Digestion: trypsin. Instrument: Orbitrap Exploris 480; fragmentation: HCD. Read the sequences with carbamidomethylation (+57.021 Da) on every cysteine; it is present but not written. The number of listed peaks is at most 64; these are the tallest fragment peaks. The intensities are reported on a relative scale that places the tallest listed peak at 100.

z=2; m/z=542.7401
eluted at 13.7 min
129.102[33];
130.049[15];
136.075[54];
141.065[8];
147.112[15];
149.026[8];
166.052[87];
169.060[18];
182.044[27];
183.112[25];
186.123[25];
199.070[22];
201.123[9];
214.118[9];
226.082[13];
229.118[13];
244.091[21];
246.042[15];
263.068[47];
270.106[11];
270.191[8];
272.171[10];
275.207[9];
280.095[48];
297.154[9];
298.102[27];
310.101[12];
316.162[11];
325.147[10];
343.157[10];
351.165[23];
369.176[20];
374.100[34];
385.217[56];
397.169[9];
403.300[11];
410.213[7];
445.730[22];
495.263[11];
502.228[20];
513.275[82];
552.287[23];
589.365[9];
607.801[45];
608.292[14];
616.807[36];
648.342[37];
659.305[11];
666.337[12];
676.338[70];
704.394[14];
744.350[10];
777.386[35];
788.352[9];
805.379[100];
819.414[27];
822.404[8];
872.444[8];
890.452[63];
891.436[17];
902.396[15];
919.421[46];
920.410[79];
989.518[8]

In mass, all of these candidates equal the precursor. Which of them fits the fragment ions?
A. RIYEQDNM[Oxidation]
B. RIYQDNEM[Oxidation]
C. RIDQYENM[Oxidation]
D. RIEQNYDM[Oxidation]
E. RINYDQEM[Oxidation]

Choice C (RIDQYENM[Oxidation]).

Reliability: 99%
Fragment assignments: imm. Y at 136.075, y1 at 166.052, y2-NH3 at 263.068, b2 at 270.191, y2 at 280.095, b3 at 385.217, b4-H2O at 495.263, b4 at 513.275, a5 at 648.342, b5-NH3 at 659.305, b5 at 676.338, a6 at 777.386, b6-NH3 at 788.352, b6 at 805.379, b7-NH3 at 902.396, b7 at 919.421